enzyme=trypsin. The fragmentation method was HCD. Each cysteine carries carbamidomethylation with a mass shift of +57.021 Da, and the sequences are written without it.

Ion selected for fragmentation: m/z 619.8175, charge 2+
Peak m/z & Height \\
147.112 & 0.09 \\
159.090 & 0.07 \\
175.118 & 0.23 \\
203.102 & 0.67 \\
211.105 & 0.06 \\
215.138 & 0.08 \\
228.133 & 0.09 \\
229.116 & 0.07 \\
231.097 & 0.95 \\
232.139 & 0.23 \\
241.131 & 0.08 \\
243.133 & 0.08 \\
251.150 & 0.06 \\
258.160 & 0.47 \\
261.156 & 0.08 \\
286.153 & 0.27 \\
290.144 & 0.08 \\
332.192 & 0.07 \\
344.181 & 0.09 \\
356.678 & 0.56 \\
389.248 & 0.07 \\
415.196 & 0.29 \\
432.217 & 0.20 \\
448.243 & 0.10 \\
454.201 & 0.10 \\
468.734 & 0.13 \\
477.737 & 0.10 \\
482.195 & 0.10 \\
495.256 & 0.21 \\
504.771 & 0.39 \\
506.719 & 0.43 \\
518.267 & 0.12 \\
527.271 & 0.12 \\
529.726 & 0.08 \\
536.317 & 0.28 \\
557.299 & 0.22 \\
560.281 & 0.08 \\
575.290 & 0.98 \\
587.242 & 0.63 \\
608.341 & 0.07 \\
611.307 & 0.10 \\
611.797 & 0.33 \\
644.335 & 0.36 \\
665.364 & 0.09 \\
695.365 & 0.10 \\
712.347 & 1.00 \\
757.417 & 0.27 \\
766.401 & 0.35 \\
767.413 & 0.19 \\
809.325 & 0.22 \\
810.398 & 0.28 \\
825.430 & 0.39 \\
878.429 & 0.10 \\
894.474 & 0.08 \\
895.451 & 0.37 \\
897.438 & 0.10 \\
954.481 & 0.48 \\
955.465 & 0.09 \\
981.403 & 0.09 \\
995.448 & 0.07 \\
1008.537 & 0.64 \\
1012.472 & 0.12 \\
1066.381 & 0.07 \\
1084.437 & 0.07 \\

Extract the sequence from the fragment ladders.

The precursor has m/z 619.8175 and charge 2+, which gives a neutral mass of 1237.620 Da.

The y ions, taken from the C-terminus, build up from water plus a proton (19.018):
y1 147.112: +128.094 = K
y3 389.248: +242.136 = a gap that may be E + L/I, or K + N (this step gives no order)
y4 536.317: +147.069 = F
y5 665.364: +129.047 = E
y6 766.401: +101.037 = T
y7 895.451: +129.050 = E
y8 1008.537: +113.086 = L/I
Between the last y ion and the whole peptide (MH+): 230.09 = a gap that may be E + T, or M + V (this step gives no order)

b ladder, starting at 1.007 for a proton, read from the N-terminus:
b2 231.097: +230.090 = a gap that may be E + T, or M + V (this step gives no order)
b3 344.181: +113.084 = L/I

Putting the steps together: [230.090]LETEF[242.136]K. This is not a full sequence. Mass does not tell L from I, so L stands for either.

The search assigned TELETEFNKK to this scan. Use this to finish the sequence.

TE accounts for the 230.090 gap (calc. 230.090).
NK accounts for the 242.136 gap (calc. 242.138).
The whole peptide comes to 1237.619 Da, against 1237.620 measured.

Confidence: 99%
Peak labels: y1 (147.11), a2 (203.10), b2 (231.10), b3 (344.18), y3 (389.25), y8(2+) (504.77), y4 (536.32), y9-18(2+) (560.28), parent-17(2+) (611.31), y5 (665.36), y6 (766.40), y7-17 (878.43), y7 (895.45), y8 (1008.54)
Likely interfering peptide: INNSDSLYANK (2+, m/z 619.80): b2 (228.13), y2 (261.16), y3 (332.19), y4 (495.26), y5 (608.34), y7 (810.40)